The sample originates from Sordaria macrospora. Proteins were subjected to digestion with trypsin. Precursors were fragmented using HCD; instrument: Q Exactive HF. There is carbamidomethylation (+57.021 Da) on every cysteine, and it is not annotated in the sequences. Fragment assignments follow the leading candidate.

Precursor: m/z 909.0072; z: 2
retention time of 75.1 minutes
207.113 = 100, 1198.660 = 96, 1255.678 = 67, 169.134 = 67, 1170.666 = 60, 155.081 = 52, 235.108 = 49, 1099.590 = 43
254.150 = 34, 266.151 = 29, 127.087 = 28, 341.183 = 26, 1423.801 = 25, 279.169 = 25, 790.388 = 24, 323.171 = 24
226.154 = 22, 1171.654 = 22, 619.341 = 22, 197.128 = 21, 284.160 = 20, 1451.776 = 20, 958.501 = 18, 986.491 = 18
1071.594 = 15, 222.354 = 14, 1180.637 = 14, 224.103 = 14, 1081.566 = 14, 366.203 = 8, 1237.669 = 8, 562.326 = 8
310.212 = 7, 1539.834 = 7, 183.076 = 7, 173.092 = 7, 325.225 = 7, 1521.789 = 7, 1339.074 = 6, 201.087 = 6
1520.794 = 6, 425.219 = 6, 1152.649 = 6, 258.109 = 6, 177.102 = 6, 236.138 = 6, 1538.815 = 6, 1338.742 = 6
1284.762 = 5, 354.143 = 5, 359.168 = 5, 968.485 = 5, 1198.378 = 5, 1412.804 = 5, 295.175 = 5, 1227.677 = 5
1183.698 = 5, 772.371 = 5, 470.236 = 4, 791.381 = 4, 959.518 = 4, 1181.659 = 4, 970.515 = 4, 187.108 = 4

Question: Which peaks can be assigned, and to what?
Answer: 173.092 = a2; 183.076 = b2-H2O; 201.087 = b2; 254.150 = VGP internal; 258.109 = b3; 266.151 = PVS-H2O internal; 279.169 = y2; 284.160 = PVS internal; 310.212 = PVL internal; 341.183 = GPVS internal; 366.203 = y3; 562.326 = y5; 619.341 = y6; 772.371 = b7-H2O; 790.388 = b7; 968.485 = b9-H2O; 986.491 = b9; 1071.594 = a10; 1081.566 = b10-H2O; 1099.590 = b10; 1170.666 = a11; 1180.637 = b11-H2O; 1183.698 = y11; 1198.660 = b11; 1227.677 = a12; 1237.669 = b12-H2O; 1255.678 = b12; 1284.762 = y12; 1412.804 = y13; 1423.801 = a14; 1451.776 = b14; 1520.794 = b15-H2O; 1521.789 = b15-NH3; 1538.815 = b15

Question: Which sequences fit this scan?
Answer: EAGFQTRPVLVGPVSFL, 0.99